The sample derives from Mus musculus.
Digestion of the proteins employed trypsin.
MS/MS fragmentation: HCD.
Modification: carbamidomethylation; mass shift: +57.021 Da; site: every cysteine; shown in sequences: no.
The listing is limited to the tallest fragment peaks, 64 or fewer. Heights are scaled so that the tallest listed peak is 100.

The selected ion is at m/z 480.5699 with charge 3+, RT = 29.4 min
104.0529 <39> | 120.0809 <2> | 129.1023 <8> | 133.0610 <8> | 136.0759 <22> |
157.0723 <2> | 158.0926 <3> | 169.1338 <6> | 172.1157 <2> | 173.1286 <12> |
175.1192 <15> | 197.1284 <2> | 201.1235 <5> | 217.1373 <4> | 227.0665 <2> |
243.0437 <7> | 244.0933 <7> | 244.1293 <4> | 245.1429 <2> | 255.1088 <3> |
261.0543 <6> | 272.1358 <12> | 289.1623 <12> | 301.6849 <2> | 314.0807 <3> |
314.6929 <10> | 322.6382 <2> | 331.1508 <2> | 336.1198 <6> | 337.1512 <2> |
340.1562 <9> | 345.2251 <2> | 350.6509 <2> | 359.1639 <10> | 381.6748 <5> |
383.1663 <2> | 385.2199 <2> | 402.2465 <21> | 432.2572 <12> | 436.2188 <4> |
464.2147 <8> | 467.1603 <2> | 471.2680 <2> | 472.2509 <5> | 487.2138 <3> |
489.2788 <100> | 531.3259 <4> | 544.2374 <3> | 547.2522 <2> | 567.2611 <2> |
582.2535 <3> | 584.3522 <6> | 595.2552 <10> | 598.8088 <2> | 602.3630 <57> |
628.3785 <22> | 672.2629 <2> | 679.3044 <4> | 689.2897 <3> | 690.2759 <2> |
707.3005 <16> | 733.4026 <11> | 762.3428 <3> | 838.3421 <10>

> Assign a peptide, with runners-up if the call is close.
DQKDGYMLSLNR (very high, 99%)

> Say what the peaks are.
104.05: immonium M
136.08: immonium Y
158.09: y(1)-NH3
173.13: int LS-CO
175.12: y(1)
201.12: int LS
227.07: b(2)-NH3
244.09: b(2)
244.13: int KD
245.14: y(4)²⁺
272.14: y(2)-NH3
289.16: y(2)
301.68: y(5)²⁺
336.12: int DGY
385.22: y(3)-NH3
402.25: y(3)
464.21: int KDGY
467.16: int DGYM
471.27: y(4)-H2O
472.25: y(4)-NH3
487.21: b(4)
489.28: y(4)
544.24: b(5)
584.35: y(5)-H2O
598.81: y(10)²⁺
602.36: y(5)
679.30: a(6)
689.29: b(6)-H2O
690.28: b(6)-NH3
707.30: b(6)
733.40: y(6)
838.34: b(7)

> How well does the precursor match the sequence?
The computed m/z is 480.5698; the error is therefore +0.3 ppm.

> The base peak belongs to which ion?
mz=489.2788; ion=y(4); description=the last 4 residues (SLNR), charge 1+

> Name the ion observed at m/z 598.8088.
m/z 598.8088 corresponds to y(10)²⁺, i.e. the last 10 residues (KDGYMLSLNR), charge 2+.